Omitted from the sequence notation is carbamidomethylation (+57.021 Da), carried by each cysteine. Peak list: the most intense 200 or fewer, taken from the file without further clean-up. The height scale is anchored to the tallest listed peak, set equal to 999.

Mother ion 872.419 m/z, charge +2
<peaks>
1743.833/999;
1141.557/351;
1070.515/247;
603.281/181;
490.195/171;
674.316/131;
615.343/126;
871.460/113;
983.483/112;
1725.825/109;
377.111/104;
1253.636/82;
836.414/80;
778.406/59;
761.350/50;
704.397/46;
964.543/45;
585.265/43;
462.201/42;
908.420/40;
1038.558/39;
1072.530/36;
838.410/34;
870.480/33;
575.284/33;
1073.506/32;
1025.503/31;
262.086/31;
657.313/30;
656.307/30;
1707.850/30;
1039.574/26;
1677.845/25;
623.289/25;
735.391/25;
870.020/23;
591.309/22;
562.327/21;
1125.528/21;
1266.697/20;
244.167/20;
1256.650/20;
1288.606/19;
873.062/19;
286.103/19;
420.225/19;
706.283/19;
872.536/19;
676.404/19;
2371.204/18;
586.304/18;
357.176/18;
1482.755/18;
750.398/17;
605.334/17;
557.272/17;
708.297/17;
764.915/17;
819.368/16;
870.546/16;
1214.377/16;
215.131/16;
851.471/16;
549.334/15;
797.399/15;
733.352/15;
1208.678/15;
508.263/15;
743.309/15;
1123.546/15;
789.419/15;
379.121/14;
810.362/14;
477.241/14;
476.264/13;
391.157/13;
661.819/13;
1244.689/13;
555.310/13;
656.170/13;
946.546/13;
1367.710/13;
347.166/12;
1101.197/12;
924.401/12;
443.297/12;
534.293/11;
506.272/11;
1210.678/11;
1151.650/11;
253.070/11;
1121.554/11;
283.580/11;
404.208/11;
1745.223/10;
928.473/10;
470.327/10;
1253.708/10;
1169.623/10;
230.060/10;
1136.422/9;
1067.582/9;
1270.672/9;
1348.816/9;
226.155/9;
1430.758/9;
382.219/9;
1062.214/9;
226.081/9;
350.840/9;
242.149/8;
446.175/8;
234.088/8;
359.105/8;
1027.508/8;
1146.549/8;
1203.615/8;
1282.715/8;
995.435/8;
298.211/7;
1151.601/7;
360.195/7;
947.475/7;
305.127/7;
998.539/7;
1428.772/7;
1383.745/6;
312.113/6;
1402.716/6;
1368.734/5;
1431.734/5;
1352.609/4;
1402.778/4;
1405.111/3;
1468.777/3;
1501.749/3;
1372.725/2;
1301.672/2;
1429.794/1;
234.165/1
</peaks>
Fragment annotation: 420.23 [y_3] | 836.41 [y_6] | 983.48 [y_7] | 1070.52 [y_8] | 1141.56 [y_9] | 1367.71 [y_11] | 1482.76 [y_12] | 262.09 [b_2] | 377.11 [b_3] | 490.20 [b_4] | 603.28 [b_5] | 674.32 [b_6] | 761.35 [b_7] | 908.42 [b_8] | 1123.55 [y_9-18] | 733.35 [y_12-17^2] | 359.11 [b_3-18] | 585.27 [b_5-18] | 656.31 [b_6-18] | 234.09 [a_2] | 462.20 [a_4] | 575.28 [a_5] | 1743.83 [precursor] | 298.21 [int(LLA)]
Putative IDs:
#1 TCDLLASFK[hydroxyisobutyryl]DSCLK | 0.65
#2 TCDLLASFKDSCLK[hydroxyisobutyryl] | 0.25
Measured neutral mass: 1742.823 Da

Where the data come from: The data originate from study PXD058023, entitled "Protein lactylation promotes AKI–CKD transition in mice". Species of origin: Mus musculus. Sample conditions: material: kidney. The proteins were cleaved with trypsin. These spectra were measured on timsTOF Pro. The peak lists were processed by MaxQuant, which moves fragments of known charge to their 1+ m/z.